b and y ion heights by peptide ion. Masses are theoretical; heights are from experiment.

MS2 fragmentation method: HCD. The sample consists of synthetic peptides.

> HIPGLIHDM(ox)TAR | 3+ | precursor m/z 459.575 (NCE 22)
175.119 1 y1
251.150 35 b2
373.666 4 y6^2
384.729 1 b7^2
430.208 1 y7^2
486.750 1 y8^2
494.239 2 y4
515.261 2 y9^2
515.761 2 b9^2
518.309 3 b5
563.787 100 y10^2
609.266 4 y5
620.329 6 y11^2
631.393 2 b6
746.325 5 y6
859.409 1 y7

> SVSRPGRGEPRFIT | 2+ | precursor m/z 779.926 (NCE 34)
187.108 9 b2
274.140 6 b3
430.241 30 b4
565.309 8 y10^2
584.315 5 b6
590.321 12 b11^2
633.372 100 y5
643.360 5 y11^2
663.855 8 b12^2
720.397 23 b13^2
740.416 40 b7
762.414 41 y6
797.438 22 b8
819.436 10 y7
926.480 35 b9
1129.611 13 y10

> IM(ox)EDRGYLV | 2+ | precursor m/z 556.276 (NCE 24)
118.086 20 y1
231.170 32 y2
261.127 23 b2
390.169 3 b3
441.195 51 b7^2
497.737 100 b8^2
499.734 13 y8^2
722.383 10 y6
851.426 72 y7
881.382 99 b7
994.466 45 b8
998.461 30 y8

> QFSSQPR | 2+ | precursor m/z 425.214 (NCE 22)
175.119 7 y1
272.172 100 y2
276.134 7 b2
287.651 25 y5^2
400.230 28 y3
487.262 29 y4
574.294 60 y5

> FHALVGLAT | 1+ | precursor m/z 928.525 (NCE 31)
191.103 1 y2
285.135 57 b2
356.172 100 b3
460.277 1 y5
469.256 46 b4
568.324 27 b5
573.361 2 y6
625.346 26 b6
644.398 1 y7
738.430 19 b7
781.457 5 y8
809.467 13 b8

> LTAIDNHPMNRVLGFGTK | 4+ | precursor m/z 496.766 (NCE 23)
147.113 1 y1
215.139 14 b2
286.176 1 b3
407.225 2 y11^3
431.725 1 b8^2
452.912 1 y12^3
490.926 7 y13^3
496.288 2 y9^2
509.272 1 y5
529.268 7 y14^3
566.963 16 y15^3
590.642 100 y16^3
610.334 11 y11^2
613.317 1 b17^3
624.325 53 y17^3
628.330 7 b6
678.864 2 y12^2
735.885 2 y13^2
765.389 1 b7
766.904 1 b14^2
793.399 7 y14^2
849.941 4 y15^2

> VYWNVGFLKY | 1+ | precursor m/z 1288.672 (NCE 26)
263.139 4 b2
310.176 8 y2
423.260 7 y3
449.218 6 b3
563.261 44 b4
570.329 16 y4
627.350 100 y5
662.330 46 b5
719.351 24 b6
726.419 42 y6
840.461 37 y7
866.420 73 b7
979.504 89 b8
1026.541 53 y8
1107.599 32 b9
1189.604 6 y9

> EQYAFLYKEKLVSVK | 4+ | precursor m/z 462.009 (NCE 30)
147.113 51 y1
246.181 13 y2
258.108 9 b2
273.186 3 y5^2
333.213 30 y3
365.225 8 y9^3
402.920 13 y10^3
432.282 25 y4
451.943 29 y11^3
465.803 35 y8^2
475.622 34 y12^3
492.209 4 b4
529.976 22 y13^3
545.366 13 y5
547.334 100 y9^2
603.876 84 y10^2
673.461 10 y6
677.411 96 y11^2
712.929 54 y12^2
802.503 22 y7
930.598 10 y8
1093.662 5 y9

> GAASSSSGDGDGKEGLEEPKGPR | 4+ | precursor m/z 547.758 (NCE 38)
129.066 100 b2
175.119 17 y1
200.103 32 b3
272.172 8 y2
277.674 46 y5^2
287.135 12 b4
329.193 38 y3
406.717 6 y7^2
432.902 13 y12^3
457.288 16 y4
471.244 3 y13^3
490.251 22 y14^3
491.769 17 y9^2
528.594 13 y15^3
547.601 22 y16^3
554.341 88 y5
556.291 15 y10^2
576.611 41 y17^3
605.622 24 y18^3
620.338 13 y11^2
634.633 11 y19^3
648.849 43 y12^2
683.383 26 y6
706.362 9 y13^2
734.873 43 y14^2
792.387 17 y15^2
812.426 35 y7
820.897 41 y16^2
864.413 41 y17^2
907.929 13 y18^2
925.510 8 y8
951.445 9 y19^2
982.532 41 y9
1111.574 27 y10